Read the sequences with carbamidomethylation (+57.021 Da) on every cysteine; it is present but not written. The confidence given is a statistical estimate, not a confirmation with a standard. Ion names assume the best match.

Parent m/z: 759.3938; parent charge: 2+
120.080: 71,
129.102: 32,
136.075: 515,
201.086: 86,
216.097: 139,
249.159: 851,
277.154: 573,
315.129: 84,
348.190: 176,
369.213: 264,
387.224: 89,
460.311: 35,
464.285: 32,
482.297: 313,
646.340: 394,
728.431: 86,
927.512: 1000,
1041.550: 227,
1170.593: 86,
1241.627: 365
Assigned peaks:
927.512	y9
249.159	a2
277.154	b2
136.075	imm(Y)
646.340	y6
1241.627	y12
1041.550	y10
348.190	b3
201.086	int. AE
1170.593	y11
315.129	int. AEN
129.102	y1-H2O
Top candidate: YLAENPAIGAEIEK (0.90)
Molecular formula: C68H108N16O23
Theoretical neutral mass: 1516.7773 Da
Bonds covered: 5 of 13
Organism: Pseudomonas putida

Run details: The sample was sourced from Pseudomonas putida KT2440. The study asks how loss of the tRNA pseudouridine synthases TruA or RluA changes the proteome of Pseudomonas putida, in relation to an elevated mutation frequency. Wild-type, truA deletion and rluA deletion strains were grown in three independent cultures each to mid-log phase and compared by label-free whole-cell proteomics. Recorded for this sample: strain: PaW85 (KT2440 isogenic); material: whole cells; genotype: wild type; medium: M9 glucose + casamino acids; time: mid-log phase. Proteins were subjected to digestion with trypsin. Acquisition was done on LTQ Orbitrap XL.